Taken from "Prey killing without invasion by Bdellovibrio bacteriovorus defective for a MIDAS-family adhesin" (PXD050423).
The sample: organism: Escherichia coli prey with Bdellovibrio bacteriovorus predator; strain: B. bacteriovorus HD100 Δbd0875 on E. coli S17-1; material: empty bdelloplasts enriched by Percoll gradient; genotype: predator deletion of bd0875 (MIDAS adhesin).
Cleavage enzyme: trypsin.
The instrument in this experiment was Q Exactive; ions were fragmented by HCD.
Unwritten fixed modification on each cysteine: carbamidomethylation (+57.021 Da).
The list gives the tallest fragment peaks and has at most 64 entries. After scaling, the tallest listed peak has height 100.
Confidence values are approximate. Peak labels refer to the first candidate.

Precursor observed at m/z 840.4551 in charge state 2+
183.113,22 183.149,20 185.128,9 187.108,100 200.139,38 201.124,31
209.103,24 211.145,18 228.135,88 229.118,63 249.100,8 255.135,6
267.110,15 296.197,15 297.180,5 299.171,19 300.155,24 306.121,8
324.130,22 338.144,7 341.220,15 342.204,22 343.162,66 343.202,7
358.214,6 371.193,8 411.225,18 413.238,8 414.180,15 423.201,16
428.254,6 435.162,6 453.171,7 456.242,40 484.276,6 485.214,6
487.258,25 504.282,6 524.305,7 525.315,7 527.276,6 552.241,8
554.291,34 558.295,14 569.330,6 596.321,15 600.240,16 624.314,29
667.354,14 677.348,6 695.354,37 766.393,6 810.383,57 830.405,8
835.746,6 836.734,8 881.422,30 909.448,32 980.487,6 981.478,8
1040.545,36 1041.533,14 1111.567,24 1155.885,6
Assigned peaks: {"y5": 554.291, "y7": 830.405, "y9": 1040.545, "y10": 1111.567, "b2": 229.118, "b3": 342.204, "b4": 456.242, "b5": 569.330, "b14-NH3++": 766.393, "a2": 201.124, "internal-NIA": 299.171, "internal-HAD": 324.130, "internal-EHA": 338.144, "internal-INI": 341.220, "internal-DIN": 343.162, "internal-PLF": 358.214, "internal-FEH": 414.180, "internal-HADV": 423.201, "internal-EHAD": 453.171, "internal-FEHA": 485.214, "internal-PLFE": 487.258, "internal-PLFEH": 624.314, "internal-PLFEHA": 695.354}
Top candidate: IDINIAPLFEHADVL (confidence 0.99)
Modifications: none
Chemical formula: C78H122N18O23
Calculated monoisotopic mass: 1678.8930 Da
Precursor error: +1.6 ppm
Share of listed intensity explained: 43%
Bonds covered: 7 of 14
Measured neutral mass: 1678.896 Da
Peptide ends: one end was not made by the enzyme
Residues the ladder does not order: I1-D2, P7-L8, F9-E10, H11-L15